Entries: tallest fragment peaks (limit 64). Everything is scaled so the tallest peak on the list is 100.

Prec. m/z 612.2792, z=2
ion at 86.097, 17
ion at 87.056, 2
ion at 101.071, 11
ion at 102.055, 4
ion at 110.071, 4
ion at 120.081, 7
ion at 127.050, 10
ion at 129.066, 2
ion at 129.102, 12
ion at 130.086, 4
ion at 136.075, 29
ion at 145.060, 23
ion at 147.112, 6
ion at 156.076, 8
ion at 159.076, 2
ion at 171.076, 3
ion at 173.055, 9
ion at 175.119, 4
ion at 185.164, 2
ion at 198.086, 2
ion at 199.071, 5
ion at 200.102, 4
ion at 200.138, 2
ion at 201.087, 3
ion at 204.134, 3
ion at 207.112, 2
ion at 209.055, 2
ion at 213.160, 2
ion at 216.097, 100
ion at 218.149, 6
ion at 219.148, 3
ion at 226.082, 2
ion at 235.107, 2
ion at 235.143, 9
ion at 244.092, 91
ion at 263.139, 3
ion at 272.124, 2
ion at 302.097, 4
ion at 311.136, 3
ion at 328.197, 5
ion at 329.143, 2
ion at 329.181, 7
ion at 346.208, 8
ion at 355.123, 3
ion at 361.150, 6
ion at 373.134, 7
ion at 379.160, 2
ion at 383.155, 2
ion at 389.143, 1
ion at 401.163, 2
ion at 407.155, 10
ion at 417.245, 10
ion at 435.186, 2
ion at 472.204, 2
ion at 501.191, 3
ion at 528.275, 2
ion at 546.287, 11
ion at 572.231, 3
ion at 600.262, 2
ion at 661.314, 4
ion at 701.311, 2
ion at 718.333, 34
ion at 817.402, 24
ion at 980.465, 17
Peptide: [Carbamidomethyl]-DAYVGDEAQAK [70%]; alternatively D[Carbamidomethyl]AYVGDEAQAK [20%]
Fragment assignments for the first candidate: [(147.112, "y1"), (218.149, "y2"), (346.208, "y3"), (417.245, "y4"), (546.287, "y5"), (661.314, "y6"), (718.333, "y7"), (817.402, "y8"), (980.465, "y9"), (173.055, "b1"), (244.092, "b2"), (407.155, "b3"), (129.102, "y1-H2O"), (130.086, "y1-NH3"), (200.138, "y2-H2O"), (328.197, "y3-H2O"), (329.181, "y3-NH3"), (528.275, "y5-H2O"), (701.311, "y7-NH3"), (226.082, "b2-H2O"), (389.143, "b3-H2O"), (145.060, "a1"), (216.097, "a2"), (379.160, "a3"), (200.102, "internal AQ"), (201.087, "internal EA"), (207.112, "internal AY-CO"), (235.107, "internal AY"), (235.143, "internal YV-CO"), (263.139, "internal YV"), (272.124, "internal VGD"), (302.097, "internal GDE"), (311.136, "internal EAQ-H2O"), (329.143, "internal EAQ"), (373.134, "internal GDEA"), (401.163, "internal VGDE"), (435.186, "internal YVGD"), (101.071, "imm Q"), (102.055, "imm E"), (136.075, "imm Y")]

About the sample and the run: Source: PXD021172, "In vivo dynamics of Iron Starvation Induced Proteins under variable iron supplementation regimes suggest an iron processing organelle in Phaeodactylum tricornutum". This sample is of Phaeodactylum tricornutum origin. Recorded for this sample: material: cells. Proteins were digested with trypsin. Acquired on Q Exactive Plus.